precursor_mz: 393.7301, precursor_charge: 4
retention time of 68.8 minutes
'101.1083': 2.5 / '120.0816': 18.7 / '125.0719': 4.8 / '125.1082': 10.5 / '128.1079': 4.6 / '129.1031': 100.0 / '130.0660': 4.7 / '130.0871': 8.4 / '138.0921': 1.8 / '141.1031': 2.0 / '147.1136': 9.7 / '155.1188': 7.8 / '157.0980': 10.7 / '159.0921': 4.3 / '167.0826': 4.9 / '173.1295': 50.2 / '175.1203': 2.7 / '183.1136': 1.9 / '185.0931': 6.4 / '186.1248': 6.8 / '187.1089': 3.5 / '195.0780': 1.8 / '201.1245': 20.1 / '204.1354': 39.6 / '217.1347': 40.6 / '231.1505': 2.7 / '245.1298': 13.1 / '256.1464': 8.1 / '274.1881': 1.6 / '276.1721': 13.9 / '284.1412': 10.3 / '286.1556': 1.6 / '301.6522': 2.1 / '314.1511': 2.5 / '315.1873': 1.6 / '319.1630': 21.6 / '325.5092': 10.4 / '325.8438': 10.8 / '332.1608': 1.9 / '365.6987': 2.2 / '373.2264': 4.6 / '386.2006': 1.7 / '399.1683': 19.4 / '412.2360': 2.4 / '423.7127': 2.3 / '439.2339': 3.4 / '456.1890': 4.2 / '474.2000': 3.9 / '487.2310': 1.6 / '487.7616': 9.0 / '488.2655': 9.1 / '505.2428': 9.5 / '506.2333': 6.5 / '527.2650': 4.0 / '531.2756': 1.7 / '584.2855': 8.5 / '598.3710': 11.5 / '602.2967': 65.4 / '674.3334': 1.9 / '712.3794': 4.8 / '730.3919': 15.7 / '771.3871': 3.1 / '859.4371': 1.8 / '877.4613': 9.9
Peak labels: 175.1203 y1 +R, 274.1881 y2 +V, 598.3710 y5 +PNI, 276.1721 b2 +KF, 506.2333 b4 +DD, 301.6522 b5-NH3^2, 101.1083 a1, 120.0816 immonium F
Best candidate: KFDDLNLKPNIVR 30%

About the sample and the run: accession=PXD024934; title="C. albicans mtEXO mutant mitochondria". The sample was prepared from Candida albicans. Sample conditions: material: isolated mitochondria; extract: FASP trypsin digest. Protein cleavage by trypsin. Note that the data were acquired on LTQ Orbitrap Elite with HCD fragmentation.